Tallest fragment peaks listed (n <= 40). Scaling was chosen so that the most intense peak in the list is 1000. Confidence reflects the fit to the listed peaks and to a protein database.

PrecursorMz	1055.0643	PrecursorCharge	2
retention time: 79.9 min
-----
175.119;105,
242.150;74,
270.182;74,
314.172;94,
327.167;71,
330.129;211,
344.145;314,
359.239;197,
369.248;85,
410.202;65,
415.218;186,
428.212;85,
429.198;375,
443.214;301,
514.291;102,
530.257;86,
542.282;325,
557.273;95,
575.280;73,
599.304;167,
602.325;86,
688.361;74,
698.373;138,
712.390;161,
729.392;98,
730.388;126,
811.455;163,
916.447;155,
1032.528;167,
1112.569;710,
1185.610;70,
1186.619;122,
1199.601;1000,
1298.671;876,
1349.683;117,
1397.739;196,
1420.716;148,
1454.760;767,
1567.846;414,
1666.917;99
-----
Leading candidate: IDDVVLGVVSPVGEQGADIAR - 99%
Modifications: none
Formula: C91H153N25O32
Monoisotopic mass: 2108.1113 Da
Precursor mass error: +1.3 ppm
Cleavages seen: 13 of 20
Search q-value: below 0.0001
Protein: Acetyl-CoA acetyltransferase family protein (MXAN_6988, Q1CWX1)
Residues: 51-71
Order not fixed by the main ion series: I1-D3, P11-V12, G13-E14, G16-D18, I19-A20
Peak labels: 175.119 (y1), 359.239 (y3), 602.325 (y6), 730.388 (y7), 916.447 (y9), 1112.569 (y11), 1199.601 (y12), 1298.671 (y13), 1397.739 (y14), 1454.760 (y15), 1567.846 (y16), 1666.917 (y17), 344.145 (b3), 443.214 (b4), 542.282 (b5), 712.390 (b7), 811.455 (b8), 415.218 (a4), 514.291 (a5), 270.182 (internal-VLG), 314.172 (internal-DVV), 330.129 (internal-DDV), 369.248 (internal-VVLG), 429.198 (internal-DDVV)

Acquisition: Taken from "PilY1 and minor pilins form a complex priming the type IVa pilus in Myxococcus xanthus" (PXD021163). This one is from Myxococcus xanthus DK 1622. Experimental condition: strain: DK1622 derivative. Digest: trypsin. The instrument was Q Exactive.